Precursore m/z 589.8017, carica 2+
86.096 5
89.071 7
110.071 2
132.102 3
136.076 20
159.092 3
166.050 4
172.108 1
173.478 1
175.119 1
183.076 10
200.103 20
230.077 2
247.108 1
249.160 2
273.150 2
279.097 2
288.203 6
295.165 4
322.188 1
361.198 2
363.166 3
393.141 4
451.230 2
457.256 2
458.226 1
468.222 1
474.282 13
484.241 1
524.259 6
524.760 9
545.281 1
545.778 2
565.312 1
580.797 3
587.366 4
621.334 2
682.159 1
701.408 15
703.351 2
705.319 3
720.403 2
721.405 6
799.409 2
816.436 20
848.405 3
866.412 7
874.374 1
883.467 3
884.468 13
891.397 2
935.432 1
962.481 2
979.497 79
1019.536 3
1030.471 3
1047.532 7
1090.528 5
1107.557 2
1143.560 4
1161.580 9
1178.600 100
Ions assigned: 132.102 is y1 +L, 288.203 is y2 +R, 474.282 is y3 +W, 587.366 is y4 +L, 701.408 is y5 +N, 816.436 is y6 +D, 979.497 is y7 +Y, 1107.557 is y8 +Q, 200.103 is b2 +AQ, 363.166 is b3 +Y, 705.319 is b6 +DNL, 891.397 is b7 +W, 524.259 is b8 2+ +R, 457.256 is y3-NH3, 799.409 is y6-NH3, 962.481 is y7-NH3, 1090.528 is y8-NH3, 545.281 is y8-H2O 2+, 183.076 is b2-NH3, 874.374 is b7-NH3, 1030.471 is b8-NH3, 172.108 is a2, 580.797 is precursor-H2O 2+, 1178.600 is precursor, 230.077 is internal-DN, 279.097 is internal-YD, 393.141 is internal-YDN, 86.096 is imm L/I, 136.076 is imm Y, 159.092 is imm W
Top candidate: AQYDNLWRL
How sure: very strong, 99%
Modifications: none | Elemental formula: C54H79N15O15 | Theoretical neutral mass: 1177.5880 Da | Bonds covered: 8 of 8 | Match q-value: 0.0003

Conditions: The sample was sourced from Homo sapiens. There was no protease digestion in this experiment. Instrument used: Orbitrap Fusion.